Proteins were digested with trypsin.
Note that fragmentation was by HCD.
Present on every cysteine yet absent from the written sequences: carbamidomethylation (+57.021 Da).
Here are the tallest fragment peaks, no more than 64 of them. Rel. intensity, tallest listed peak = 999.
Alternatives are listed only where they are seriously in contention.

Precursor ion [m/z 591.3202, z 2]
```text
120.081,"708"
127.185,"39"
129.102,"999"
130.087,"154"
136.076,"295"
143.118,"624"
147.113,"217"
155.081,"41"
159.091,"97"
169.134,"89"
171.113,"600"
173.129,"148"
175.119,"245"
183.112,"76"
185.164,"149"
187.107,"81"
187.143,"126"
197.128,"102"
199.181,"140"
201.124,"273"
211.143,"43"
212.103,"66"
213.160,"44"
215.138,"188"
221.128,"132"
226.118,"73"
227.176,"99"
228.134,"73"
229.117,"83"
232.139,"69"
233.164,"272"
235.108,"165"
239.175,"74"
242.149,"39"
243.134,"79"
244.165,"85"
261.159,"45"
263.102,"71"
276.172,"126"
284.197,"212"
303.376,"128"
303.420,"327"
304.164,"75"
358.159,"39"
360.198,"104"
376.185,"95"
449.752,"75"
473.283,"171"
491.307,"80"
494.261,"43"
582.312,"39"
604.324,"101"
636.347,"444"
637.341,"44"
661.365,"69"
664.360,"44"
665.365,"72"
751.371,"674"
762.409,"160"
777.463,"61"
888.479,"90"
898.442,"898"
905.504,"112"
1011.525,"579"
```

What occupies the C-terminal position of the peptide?
Arginine, symbol R.

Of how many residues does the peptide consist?
Residues: 10.

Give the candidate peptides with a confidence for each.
{"AVLFDYLQGR": "99%"}

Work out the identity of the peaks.
120.081 is immonium F, 136.076 is immonium Y, 143.118 is a2, 171.113 is b2, 175.119 is y1, 185.164 is int(VL-28), 213.160 is int(VL), 232.139 is y2, 233.164 is int(LF-28), 235.108 is int(FD-28), 242.149 is int(LQ), 261.159 is int(LF), 263.102 is int(FD), 284.197 is b3, 360.198 is y3, 376.185 is y6^2+, 473.283 is y4, 582.312 is precursor-18^2+, 636.347 is y5, 751.371 is y6, 898.442 is y7, 1011.525 is y8

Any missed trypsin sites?
The peptide contains none.